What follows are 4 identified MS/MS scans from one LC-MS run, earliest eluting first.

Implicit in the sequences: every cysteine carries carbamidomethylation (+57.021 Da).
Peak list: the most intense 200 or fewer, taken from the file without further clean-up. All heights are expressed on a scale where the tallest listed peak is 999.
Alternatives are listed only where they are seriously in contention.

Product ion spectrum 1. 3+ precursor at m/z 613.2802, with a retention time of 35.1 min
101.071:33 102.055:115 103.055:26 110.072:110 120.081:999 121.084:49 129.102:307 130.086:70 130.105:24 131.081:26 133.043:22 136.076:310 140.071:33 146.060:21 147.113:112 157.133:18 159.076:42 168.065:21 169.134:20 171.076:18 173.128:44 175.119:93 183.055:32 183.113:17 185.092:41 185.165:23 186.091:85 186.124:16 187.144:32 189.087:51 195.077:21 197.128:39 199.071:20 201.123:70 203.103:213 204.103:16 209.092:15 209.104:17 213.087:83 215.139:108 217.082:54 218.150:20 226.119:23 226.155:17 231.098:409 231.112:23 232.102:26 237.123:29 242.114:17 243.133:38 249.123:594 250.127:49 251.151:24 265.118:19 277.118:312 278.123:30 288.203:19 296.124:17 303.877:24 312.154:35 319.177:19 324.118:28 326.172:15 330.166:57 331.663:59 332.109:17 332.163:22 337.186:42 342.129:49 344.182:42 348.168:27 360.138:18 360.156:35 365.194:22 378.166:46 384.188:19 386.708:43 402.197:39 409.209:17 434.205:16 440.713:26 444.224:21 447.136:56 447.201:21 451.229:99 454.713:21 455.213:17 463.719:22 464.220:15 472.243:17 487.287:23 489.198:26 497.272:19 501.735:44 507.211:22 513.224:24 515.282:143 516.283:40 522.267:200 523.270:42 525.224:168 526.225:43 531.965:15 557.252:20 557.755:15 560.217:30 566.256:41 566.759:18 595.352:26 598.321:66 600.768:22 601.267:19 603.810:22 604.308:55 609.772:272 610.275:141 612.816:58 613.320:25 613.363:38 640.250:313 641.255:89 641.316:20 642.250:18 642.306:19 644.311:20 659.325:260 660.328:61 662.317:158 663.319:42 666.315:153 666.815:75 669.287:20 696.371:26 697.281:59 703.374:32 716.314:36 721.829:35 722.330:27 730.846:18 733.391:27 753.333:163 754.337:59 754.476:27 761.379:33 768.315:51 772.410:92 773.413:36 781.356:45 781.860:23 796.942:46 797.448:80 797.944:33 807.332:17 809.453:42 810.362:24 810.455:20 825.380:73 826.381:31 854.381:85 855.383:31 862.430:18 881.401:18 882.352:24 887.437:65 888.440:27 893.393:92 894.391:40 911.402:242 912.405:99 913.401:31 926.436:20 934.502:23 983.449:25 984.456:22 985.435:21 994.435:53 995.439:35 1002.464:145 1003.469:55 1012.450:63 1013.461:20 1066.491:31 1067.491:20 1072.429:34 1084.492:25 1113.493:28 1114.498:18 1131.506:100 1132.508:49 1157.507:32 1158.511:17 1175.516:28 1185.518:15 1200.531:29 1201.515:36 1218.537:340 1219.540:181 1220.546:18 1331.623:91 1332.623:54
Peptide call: FETEISEDDIHANW(kyn)K
Estimated probability: 0.90
Identified fragments: y(1) = 147.113, y(2) = 337.186, y(3) = 451.229, y(3)++ = 226.119, y(4) = 522.267, y(5) = 659.325, y(5)++ = 330.166, y(6) = 772.410, y(6)++ = 386.708, y(7) = 887.437, y(7)++ = 444.224, y(8) = 1002.464, y(8)++ = 501.735, y(9) = 1131.506, y(9)++ = 566.256, y(10) = 1218.537, y(10)++ = 609.772, y(11) = 1331.623, y(11)++ = 666.315, y(13)++ = 781.356, b(2) = 277.118, b(3) = 378.166, b(4) = 507.211, y(1)-H2O = 129.102, y(1)-NH3 = 130.086, y(2)-H2O = 319.177, y(3)-NH3 = 434.205, y(8)-NH3 = 985.435, y(9)-H2O = 1113.493, y(9)-H2O++ = 557.252, y(10)-H2O = 1200.531, y(10)-NH3 = 1201.515, y(10)-H2O++ = 600.768, y(12)-H2O++ = 721.829, b(3)-H2O = 360.156, b(4)-H2O = 489.198, a(2) = 249.123, int IS-CO = 173.128, int IS-H2O = 183.113, int SE-CO = 189.087, int SE-H2O = 199.071, int IS = 201.123, int ET-CO = 203.103, int HA = 209.104, int ET-H2O = 213.087, int EI-CO = 215.139, int SE = 217.082, int ET = 231.098, int EI = 243.133, int IH = 251.151, int TEI-H2O = 326.172, int SED = 332.109, int ETE-H2O = 342.129, int TEI = 344.182, int ETE = 360.138, int SEDD = 447.136, int HANW(kyn) = 513.224, immonium E = 102.055, immonium H = 110.072, immonium F = 120.081, immonium F iso1 = 121.084, y(1)-H2O iso1 = 130.105, int ET iso1 = 232.102, a(2) iso1 = 250.127, b(2) iso1 = 278.123, y(4) iso1 = 523.270, y(9)-H2O++ iso1 = 557.755, y(9)++ iso1 = 566.759, y(10)-H2O++ iso1 = 601.267, y(10)++ iso1 = 610.275, y(5) iso1 = 660.328, y(11)++ iso1 = 666.815, y(12)-H2O++ iso1 = 722.330, y(6) iso1 = 773.413, y(13)++ iso1 = 781.860, y(7) iso1 = 888.440, y(8) iso1 = 1003.469, y(9)-H2O iso1 = 1114.498, y(9) iso1 = 1132.508, y(10) iso1 = 1219.540, y(10) iso2 = 1220.546, y(11) iso1 = 1332.623

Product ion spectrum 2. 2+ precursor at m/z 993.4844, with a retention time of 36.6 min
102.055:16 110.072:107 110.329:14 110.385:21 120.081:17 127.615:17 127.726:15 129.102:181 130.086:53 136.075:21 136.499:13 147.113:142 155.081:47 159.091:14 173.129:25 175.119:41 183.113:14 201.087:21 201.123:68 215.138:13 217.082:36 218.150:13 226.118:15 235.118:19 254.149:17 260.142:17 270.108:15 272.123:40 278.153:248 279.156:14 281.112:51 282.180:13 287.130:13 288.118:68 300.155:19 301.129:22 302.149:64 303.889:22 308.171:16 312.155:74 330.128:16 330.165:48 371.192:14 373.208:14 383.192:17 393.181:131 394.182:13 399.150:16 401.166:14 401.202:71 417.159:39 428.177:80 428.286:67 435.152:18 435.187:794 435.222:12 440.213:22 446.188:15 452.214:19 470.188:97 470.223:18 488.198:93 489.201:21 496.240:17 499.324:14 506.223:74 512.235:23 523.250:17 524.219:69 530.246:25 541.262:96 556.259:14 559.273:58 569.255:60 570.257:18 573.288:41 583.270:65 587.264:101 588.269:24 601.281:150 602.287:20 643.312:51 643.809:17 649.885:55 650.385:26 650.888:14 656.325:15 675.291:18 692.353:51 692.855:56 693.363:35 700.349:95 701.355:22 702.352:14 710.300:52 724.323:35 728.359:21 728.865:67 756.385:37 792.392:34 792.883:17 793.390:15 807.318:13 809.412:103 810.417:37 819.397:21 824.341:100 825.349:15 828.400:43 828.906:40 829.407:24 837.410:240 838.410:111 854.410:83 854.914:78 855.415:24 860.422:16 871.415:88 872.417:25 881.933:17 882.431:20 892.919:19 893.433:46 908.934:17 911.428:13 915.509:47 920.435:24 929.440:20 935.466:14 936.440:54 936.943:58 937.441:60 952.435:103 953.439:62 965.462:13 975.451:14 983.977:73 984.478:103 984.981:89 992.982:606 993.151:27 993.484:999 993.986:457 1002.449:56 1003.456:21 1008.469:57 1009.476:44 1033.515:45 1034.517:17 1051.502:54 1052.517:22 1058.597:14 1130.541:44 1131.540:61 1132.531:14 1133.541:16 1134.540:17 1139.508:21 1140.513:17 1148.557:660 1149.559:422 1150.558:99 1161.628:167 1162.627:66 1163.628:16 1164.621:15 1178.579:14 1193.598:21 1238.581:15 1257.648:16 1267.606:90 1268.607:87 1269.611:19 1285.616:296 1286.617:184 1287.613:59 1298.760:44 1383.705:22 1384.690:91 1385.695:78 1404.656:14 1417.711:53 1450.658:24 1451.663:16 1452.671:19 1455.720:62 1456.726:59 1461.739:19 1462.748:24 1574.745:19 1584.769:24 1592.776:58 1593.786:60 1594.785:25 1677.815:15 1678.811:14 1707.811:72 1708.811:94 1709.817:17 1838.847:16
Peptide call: ISEAEAVHPVKNWMDMK via the M+1 peak
Estimated probability: 0.99
Identified fragments: y(1) = 147.113, y(2) = 278.153, y(3) = 393.181, y(4) = 524.219, y(5) = 710.300, y(6) = 824.341, y(7) = 952.435, y(8) = 1051.502, y(9) = 1148.557, y(10) = 1285.616, y(10)++ = 643.312, y(11) = 1384.690, y(12) = 1455.720, y(12)++ = 728.359, y(13) = 1584.769, y(13)++ = 792.883, y(14)++ = 828.400, y(15)++ = 892.919, y(16)++ = 936.440, b(2) = 201.123, b(3) = 330.165, b(4) = 401.202, b(5) = 530.246, b(6) = 601.281, b(7) = 700.349, b(8) = 837.410, b(11) = 1161.628, b(13) = 1461.739, b(14) = 1592.776, b(15) = 1707.811, b(15)++ = 854.410, b(16) = 1838.847, y(1)-H2O = 129.102, y(1)-NH3 = 130.086, y(2)-H2O = 260.142, y(6)-NH3 = 807.318, y(9)-H2O = 1130.541, y(9)-NH3 = 1131.540, y(10)-H2O = 1267.606, b(2)-H2O = 183.113, b(3)-H2O = 312.155, b(4)-H2O = 383.192, b(5)-H2O = 512.235, b(6)-H2O = 583.270, b(8)-H2O = 819.397, b(12)-H2O = 1257.648, a(2) = 173.129, a(4) = 373.208, a(6) = 573.288, a(8) = 809.412, precursor-H2O++ = 983.977, precursor-NH3++ = 984.478, precursor++ = 992.982, int EA = 201.087, int SE = 217.082, int HP = 235.118, int SEA-H2O = 270.108, int AEA = 272.123, int SEA = 288.118, int EAV = 300.155, int NW = 301.129, int AVH = 308.171, int EAE = 330.128, int AEAV = 371.192, int EAEA = 401.166, int SEAE = 417.159, int PVKNWM = 756.385, immonium E = 102.055, immonium H = 110.072, immonium W = 159.091, y(2) iso1 = 279.156, y(3) iso1 = 394.182, b(6) iso1 = 602.287, y(10)++ iso1 = 643.809, b(7) iso1 = 701.355, y(12)++ iso1 = 728.865, y(13)++ iso1 = 793.390, a(8) iso1 = 810.417, y(6) iso1 = 825.349, y(14)++ iso1 = 828.906, y(14)++ iso2 = 829.407, b(8) iso1 = 838.410, b(15)++ iso1 = 854.914, b(15)++ iso2 = 855.415, y(16)++ iso1 = 936.943, y(16)++ iso2 = 937.441, y(7) iso1 = 953.439, precursor-NH3++ iso1 = 984.981, precursor++ iso1 = 993.484, precursor++ iso2 = 993.986, y(9) iso1 = 1149.559, y(9) iso2 = 1150.558, b(11) iso1 = 1162.627, b(11) iso2 = 1163.628, b(11) iso3 = 1164.621, y(10)-H2O iso1 = 1268.607, y(10)-H2O iso2 = 1269.611, y(10) iso1 = 1286.617, y(10) iso2 = 1287.613, y(11) iso1 = 1385.695, y(12) iso1 = 1456.726, b(13) iso1 = 1462.748, b(14) iso1 = 1593.786, b(14) iso2 = 1594.785, b(15) iso1 = 1708.811, b(15) iso2 = 1709.817

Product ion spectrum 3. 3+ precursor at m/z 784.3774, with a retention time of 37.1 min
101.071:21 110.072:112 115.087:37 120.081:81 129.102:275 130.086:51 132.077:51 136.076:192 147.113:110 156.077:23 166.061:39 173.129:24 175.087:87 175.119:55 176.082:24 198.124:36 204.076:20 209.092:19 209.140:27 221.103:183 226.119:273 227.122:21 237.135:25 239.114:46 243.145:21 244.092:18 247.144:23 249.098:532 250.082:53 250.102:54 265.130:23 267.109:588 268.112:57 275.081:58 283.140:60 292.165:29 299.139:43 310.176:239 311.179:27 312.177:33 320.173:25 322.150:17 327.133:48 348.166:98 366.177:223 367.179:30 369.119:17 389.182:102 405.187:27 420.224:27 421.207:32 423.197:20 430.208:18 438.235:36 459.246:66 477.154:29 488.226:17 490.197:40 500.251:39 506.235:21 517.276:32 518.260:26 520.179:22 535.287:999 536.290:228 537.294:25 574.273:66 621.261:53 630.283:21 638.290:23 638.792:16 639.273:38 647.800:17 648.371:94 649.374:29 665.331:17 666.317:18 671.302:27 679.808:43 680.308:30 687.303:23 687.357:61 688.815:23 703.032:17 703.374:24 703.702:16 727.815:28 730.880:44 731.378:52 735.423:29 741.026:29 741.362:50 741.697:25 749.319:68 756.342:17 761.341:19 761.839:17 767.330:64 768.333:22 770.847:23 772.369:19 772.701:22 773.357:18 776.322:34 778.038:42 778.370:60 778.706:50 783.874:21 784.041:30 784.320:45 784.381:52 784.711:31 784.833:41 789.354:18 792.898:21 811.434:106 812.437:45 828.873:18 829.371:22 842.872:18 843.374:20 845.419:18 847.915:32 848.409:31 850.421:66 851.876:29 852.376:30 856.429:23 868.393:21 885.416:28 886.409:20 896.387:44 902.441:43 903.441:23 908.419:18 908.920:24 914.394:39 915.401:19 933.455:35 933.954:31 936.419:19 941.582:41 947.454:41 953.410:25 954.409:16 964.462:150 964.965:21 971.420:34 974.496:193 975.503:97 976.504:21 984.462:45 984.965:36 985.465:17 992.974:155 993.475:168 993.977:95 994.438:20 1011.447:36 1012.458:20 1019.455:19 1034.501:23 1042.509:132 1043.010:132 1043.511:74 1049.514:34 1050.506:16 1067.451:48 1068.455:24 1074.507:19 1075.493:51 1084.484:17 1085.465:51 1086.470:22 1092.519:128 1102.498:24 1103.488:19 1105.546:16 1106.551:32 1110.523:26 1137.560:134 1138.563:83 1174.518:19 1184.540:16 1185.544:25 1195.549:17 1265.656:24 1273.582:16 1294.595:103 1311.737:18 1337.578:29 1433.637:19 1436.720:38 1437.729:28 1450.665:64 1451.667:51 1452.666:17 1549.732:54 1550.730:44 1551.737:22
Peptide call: EHVGTDQFGNKYYYIPQYK via the M+1 peak
Estimated probability: 0.99
Identified fragments: y(1) = 147.113, y(2) = 310.176, y(3) = 438.235, y(4) = 535.287, y(5) = 648.371, y(6) = 811.434, y(7) = 974.496, y(8) = 1137.560, y(9) = 1265.656, y(11) = 1436.720, y(13)++ = 856.429, y(15)++ = 964.462, y(16)++ = 992.974, y(17)++ = 1042.509, y(18)+++ = 741.026, b(2) = 267.109, b(3) = 366.177, b(4) = 423.197, b(6) = 639.273, b(7) = 767.330, b(8) = 914.394, b(9) = 971.420, b(10) = 1085.465, b(12)++ = 688.815, b(14)++ = 851.876, b(15)++ = 908.419, b(18)++ = 1102.498, y(1)-H2O = 129.102, y(1)-NH3 = 130.086, y(2)-H2O = 292.165, y(3)-H2O = 420.224, y(3)-NH3 = 421.207, y(4)-H2O = 517.276, y(4)-NH3 = 518.260, y(13)-NH3++ = 847.915, y(16)-NH3++ = 984.462, b(2)-H2O = 249.098, b(3)-H2O = 348.166, b(4)-H2O = 405.187, b(5)-H2O = 506.235, b(6)-H2O = 621.261, b(7)-H2O = 749.319, b(8)-H2O = 896.387, b(9)-H2O = 953.410, b(10)-H2O = 1067.451, b(11)-H2O = 1195.549, b(12)-H2O++ = 679.808, b(13)-H2O++ = 761.341, b(14)-H2O++ = 842.872, a(2) = 239.114, a(8) = 886.409, precursor-H2O+++ = 778.038, precursor+++ = 784.041, int PQ-CO = 198.124, int HV-CO = 209.140, int PQ = 226.119, int HV = 237.135, int NK = 243.145, int DQ = 244.092, int YY-CO = 299.139, int YY = 327.133, int PQY = 389.182, int YYY = 490.197, immonium Q = 101.071, immonium H = 110.072, immonium F = 120.081, immonium Y = 136.076, int PQ iso1 = 227.122, b(2)-H2O iso1 = 250.102, b(2) iso1 = 268.112, y(2) iso1 = 311.179, b(3) iso1 = 367.179, y(4) iso1 = 536.290, y(4) iso2 = 537.294, y(5) iso1 = 649.374, b(12)-H2O++ iso1 = 680.308, y(18)+++ iso1 = 741.362, y(18)+++ iso2 = 741.697, b(13)-H2O++ iso1 = 761.839, b(7) iso1 = 768.333, precursor-H2O+++ iso1 = 778.370, precursor-H2O+++ iso2 = 778.706, precursor+++ iso1 = 784.381, precursor+++ iso2 = 784.711, y(6) iso1 = 812.437, b(14)-H2O++ iso1 = 843.374, y(13)-NH3++ iso1 = 848.409, b(14)++ iso1 = 852.376, b(15)++ iso1 = 908.920, b(8) iso1 = 915.401, b(9)-H2O iso1 = 954.409, y(15)++ iso1 = 964.965, y(7) iso1 = 975.503, y(7) iso2 = 976.504, y(16)-NH3++ iso1 = 984.965, y(16)-NH3++ iso2 = 985.465, y(16)++ iso1 = 993.475, y(16)++ iso2 = 993.977, y(17)++ iso1 = 1043.010, y(17)++ iso2 = 1043.511, b(10)-H2O iso1 = 1068.455, b(10) iso1 = 1086.470, y(8) iso1 = 1138.563, y(11) iso1 = 1437.729

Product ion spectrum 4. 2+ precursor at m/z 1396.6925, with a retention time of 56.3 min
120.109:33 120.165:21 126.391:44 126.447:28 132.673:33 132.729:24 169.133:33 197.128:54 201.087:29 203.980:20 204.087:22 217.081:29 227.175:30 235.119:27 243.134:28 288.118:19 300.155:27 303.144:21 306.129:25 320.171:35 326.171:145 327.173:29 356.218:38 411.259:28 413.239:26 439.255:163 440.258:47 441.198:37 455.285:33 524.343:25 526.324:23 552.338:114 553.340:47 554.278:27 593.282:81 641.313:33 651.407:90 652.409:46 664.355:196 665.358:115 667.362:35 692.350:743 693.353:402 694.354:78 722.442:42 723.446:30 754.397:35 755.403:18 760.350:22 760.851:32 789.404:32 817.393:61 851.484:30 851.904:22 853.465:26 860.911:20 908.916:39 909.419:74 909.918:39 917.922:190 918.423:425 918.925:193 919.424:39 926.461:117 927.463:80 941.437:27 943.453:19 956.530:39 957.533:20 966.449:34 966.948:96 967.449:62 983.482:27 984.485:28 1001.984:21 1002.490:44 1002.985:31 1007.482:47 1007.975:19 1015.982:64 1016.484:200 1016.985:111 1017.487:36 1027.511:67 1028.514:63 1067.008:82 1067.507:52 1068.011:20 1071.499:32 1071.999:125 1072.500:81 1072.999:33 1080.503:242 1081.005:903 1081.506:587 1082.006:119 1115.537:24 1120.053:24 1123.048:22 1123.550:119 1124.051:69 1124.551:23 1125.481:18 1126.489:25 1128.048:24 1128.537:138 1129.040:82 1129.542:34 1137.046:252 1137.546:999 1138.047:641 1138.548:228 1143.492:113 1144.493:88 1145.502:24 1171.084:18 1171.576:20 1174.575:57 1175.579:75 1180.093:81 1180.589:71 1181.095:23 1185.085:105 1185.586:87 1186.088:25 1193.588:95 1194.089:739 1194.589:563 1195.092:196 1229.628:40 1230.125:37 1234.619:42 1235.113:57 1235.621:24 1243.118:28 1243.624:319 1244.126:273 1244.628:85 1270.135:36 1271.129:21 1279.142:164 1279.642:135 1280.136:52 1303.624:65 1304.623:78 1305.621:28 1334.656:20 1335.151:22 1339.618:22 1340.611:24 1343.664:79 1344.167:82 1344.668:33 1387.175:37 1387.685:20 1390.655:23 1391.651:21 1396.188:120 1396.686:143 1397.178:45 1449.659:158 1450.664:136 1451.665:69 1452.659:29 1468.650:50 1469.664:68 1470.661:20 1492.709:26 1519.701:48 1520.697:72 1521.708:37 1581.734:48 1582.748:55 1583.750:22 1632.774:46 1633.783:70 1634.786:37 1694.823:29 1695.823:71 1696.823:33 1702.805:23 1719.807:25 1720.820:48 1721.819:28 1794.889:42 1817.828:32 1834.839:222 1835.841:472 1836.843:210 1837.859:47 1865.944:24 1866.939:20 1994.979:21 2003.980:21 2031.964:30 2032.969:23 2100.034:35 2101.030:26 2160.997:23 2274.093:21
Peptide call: YRSWVPHTFESELSDPVELLVAES via the M+2 peak
Estimated probability: 0.99
Identified fragments: y(3) = 306.129, y(9) = 956.530, b(2) = 320.171, b(4) = 593.282, b(5) = 692.350, b(6) = 789.404, b(7) = 926.461, b(8) = 1027.511, b(9) = 1174.575, b(10) = 1303.624, b(11) = 1390.655, b(12) = 1519.701, b(12)++ = 760.350, b(13) = 1632.774, b(14) = 1719.807, b(15) = 1834.839, b(15)++ = 917.922, b(16)++ = 966.449, b(17)++ = 1015.982, b(18)++ = 1080.503, b(19)++ = 1137.046, b(20)++ = 1193.588, b(21)++ = 1243.118, y(2)-H2O = 217.081, y(3)-H2O = 288.118, b(2)-NH3 = 303.144, b(15)-H2O++ = 908.916, b(18)-H2O++ = 1071.499, b(18)-NH3++ = 1071.999, b(19)-H2O++ = 1128.048, b(19)-NH3++ = 1128.537, b(21)-NH3++ = 1234.619, b(22)-NH3++ = 1270.135, b(23)-NH3++ = 1334.656, a(5) = 664.355, precursor-NH3++ = 1387.175, int VAE = 300.155, int PVE = 326.171, int ELL = 356.218, int LVAE = 413.239, int PVEL = 439.255, int DPVE = 441.198, int VELL = 455.285, int PVELL = 552.338, int PVELLV = 651.407, int PVE iso1 = 327.173, int PVEL iso1 = 440.258, int PVELL iso1 = 553.340, int PVELLV iso1 = 652.409, a(5) iso1 = 665.358, b(5) iso1 = 693.353, b(5) iso2 = 694.354, b(12)++ iso1 = 760.851, b(15)-H2O++ iso1 = 909.419, b(15)-H2O++ iso2 = 909.918, b(15)++ iso1 = 918.423, b(15)++ iso2 = 918.925, b(15)++ iso3 = 919.424, b(7) iso1 = 927.463, y(9) iso1 = 957.533, b(16)++ iso1 = 966.948, b(16)++ iso2 = 967.449, b(17)++ iso1 = 1016.484, b(17)++ iso2 = 1016.985, b(17)++ iso3 = 1017.487, b(8) iso1 = 1028.514, b(18)-NH3++ iso1 = 1072.500, b(18)-NH3++ iso2 = 1072.999, b(18)++ iso1 = 1081.005, b(18)++ iso2 = 1081.506, b(18)++ iso3 = 1082.006, b(19)-NH3++ iso1 = 1129.040, b(19)-NH3++ iso2 = 1129.542, b(19)++ iso1 = 1137.546, b(19)++ iso2 = 1138.047, b(19)++ iso3 = 1138.548, b(9) iso1 = 1175.579, b(20)++ iso1 = 1194.089, b(20)++ iso2 = 1194.589, b(20)++ iso3 = 1195.092, b(21)-NH3++ iso1 = 1235.113, b(21)-NH3++ iso2 = 1235.621, b(21)++ iso1 = 1243.624, b(21)++ iso2 = 1244.126, b(21)++ iso3 = 1244.628, b(10) iso1 = 1304.623, b(10) iso2 = 1305.621, b(23)-NH3++ iso1 = 1335.151, precursor-NH3++ iso1 = 1387.685, b(11) iso1 = 1391.651, b(12) iso1 = 1520.697, b(12) iso2 = 1521.708, b(13) iso1 = 1633.783, b(13) iso2 = 1634.786, b(14) iso1 = 1720.820, b(14) iso2 = 1721.819, b(15) iso1 = 1835.841, b(15) iso2 = 1836.843, b(15) iso3 = 1837.859

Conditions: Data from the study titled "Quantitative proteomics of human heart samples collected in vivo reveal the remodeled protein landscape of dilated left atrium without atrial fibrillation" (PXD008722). Species sampled: Homo sapiens. Proteolysis: trypsin. The measurements used Q Exactive as the mass spectrometer and HCD for fragmentation.